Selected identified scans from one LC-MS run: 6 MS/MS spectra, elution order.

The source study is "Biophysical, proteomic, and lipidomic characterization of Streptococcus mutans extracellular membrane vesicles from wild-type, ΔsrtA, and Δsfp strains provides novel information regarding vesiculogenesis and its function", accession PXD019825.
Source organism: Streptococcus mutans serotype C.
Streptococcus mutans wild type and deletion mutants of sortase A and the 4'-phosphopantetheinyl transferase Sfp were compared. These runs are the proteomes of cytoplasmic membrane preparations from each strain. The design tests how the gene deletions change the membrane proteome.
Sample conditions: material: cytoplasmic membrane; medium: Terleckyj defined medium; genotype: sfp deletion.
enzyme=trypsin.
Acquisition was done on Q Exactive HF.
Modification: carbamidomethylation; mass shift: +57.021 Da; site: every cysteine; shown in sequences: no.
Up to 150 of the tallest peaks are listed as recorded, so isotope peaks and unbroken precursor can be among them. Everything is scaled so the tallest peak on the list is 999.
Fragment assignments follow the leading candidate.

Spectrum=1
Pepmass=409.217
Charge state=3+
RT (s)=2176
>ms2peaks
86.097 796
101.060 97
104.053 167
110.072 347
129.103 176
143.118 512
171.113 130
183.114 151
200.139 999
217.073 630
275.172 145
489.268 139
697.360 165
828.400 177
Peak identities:
| m/z | ion |
|---|---|
| 275.172 | y3 +AGK |
| 489.268 | y5 +VD |
| 697.360 | y7 +AH |
| 828.400 | y8 +M |
| 129.103 | y1-H2O |
| 200.139 | a2 |
| 143.118 | IG-CO internal |
| 171.113 | IG internal |
| 86.097 | imm. L/I |
| 104.053 | imm. M |
| 110.072 | imm. H |
Assignment: NIGIMAHVDAGK
Confidence: high
Runners-up: none close
Bond coverage: 4 of 11 | Protein: Elongation factor G (fusA, Q8DVV4) | Protein positions: 12-23 | Taxon: Streptococcus mutans | Order not fixed by the main ion series: N1-I4, A6-H7, V8-D9, A10-K12

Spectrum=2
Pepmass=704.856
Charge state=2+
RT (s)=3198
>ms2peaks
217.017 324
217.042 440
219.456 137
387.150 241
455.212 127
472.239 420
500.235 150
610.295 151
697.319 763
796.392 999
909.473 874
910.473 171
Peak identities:
| m/z | ion |
|---|---|
| 610.295 | y5 |
| 697.319 | y6 +S |
| 796.392 | y7 +V |
| 909.473 | y8 +I |
| 387.150 | b4 |
| 500.235 | b5 +I |
| 472.239 | a5 |
| 910.473 | y8 13C |
Assignment: VGDDIIVSSYGQR
Confidence: high
Runners-up: none close
Bond coverage: 5 of 12 | Protein: Endonuclease MutS2 (mutS2, Q8DSD1) | Protein positions: 630-642 | Taxon: Streptococcus mutans | Order not fixed by the main ion series: V1-D4, S9-R13

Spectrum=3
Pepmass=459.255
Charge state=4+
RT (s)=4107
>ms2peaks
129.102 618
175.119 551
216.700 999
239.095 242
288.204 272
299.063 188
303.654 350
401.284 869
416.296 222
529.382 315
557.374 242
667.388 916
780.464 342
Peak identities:
| m/z | ion |
|---|---|
| 175.119 | y1 +R |
| 288.204 | y2 +L |
| 401.284 | y3 +L |
| 667.388 | y5 +HE |
| 780.464 | y6 +I |
Assignment: KTMLDLTNHIHELLR
Confidence: high
Runners-up: none close
Bond coverage: 5 of 14 | Protein: Phosphoenolpyruvate carboxylase (ppc, Q8DV10) | Protein positions: 145-159 | Taxon: Streptococcus mutans | Order not fixed by the main ion series: K1-H9, H11-E12

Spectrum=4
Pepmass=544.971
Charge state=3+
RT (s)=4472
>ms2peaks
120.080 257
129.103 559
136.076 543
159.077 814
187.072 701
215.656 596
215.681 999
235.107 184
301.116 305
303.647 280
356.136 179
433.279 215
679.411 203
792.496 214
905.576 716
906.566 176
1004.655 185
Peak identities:
| m/z | ion |
|---|---|
| 433.279 | y4 |
| 679.411 | y6 +FV |
| 792.496 | y7 +L |
| 905.576 | y8 +I |
| 1004.655 | y9 +V |
| 187.072 | b2 +DA |
| 129.103 | y1-H2O |
| 159.077 | a2 |
| 301.116 | AND internal |
| 120.080 | imm. F |
Assignment: DAAANDAVILFVGTKK
Confidence: high
Runners-up: none close
Bond coverage: 6 of 15 | Protein: Small ribosomal subunit protein uS2 (rpsB, Q8DS11) | Protein positions: 59-74 | Taxon: Streptococcus mutans | Order not fixed by the main ion series: D1-A2, A3-A7, F11-V12, G13-K16

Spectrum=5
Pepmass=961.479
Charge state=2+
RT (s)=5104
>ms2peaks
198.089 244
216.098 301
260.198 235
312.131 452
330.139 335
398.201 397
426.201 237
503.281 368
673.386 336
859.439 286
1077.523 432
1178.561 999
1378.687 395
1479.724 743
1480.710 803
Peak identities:
| m/z | ion |
|---|---|
| 260.198 | y2 +LK |
| 503.281 | y4 +NE |
| 673.386 | y6 +AV |
| 859.439 | y8 +GE |
| 1077.523 | y10 +SM |
| 1178.561 | y11 +T |
| 1378.687 | y13 +SL |
| 1479.724 | y14 +T |
| 216.098 | b2 +QS |
| 330.139 | b3 +N |
| 198.089 | b2-H2O |
| 312.131 | b3-H2O |
| 426.201 | b4-NH3 |
Assignment: QSNITSLTSMGEAVNELK
Confidence: very high
Runners-up: none close
Bond coverage: 10 of 17 | Protein: Transporter substrate-binding domain-containing protein (IGS65_004040, A0AAX1K640) | Protein positions: 171-188 | Taxon: Streptococcus mutans | Order not fixed by the main ion series: Q1-S2, S6-L7, S9-M10, G11-E12, A13-V14, N15-E16, L17-K18

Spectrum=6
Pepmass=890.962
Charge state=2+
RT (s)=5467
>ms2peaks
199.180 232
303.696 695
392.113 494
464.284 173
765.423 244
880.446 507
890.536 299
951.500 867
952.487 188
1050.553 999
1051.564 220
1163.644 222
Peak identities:
| m/z | ion |
|---|---|
| 765.423 | y6 |
| 880.446 | y7 +D |
| 951.500 | y8 +A |
| 1050.553 | y9 +V |
| 1163.644 | y10 +I |
| 199.180 | a2 |
| 392.113 | M(ox)DE internal |
| 1051.564 | y9 13C |
Assignment: LIM(ox)DEIVADSNLIYR
Confidence: high
Runners-up: none close
Bond coverage: 5 of 14 | Protein: Phosphoenolpyruvate carboxylase (ppc, Q8DV10) | Protein positions: 682-696 | Taxon: Streptococcus mutans | Order not fixed by the main ion series: L1-E5, S10-R15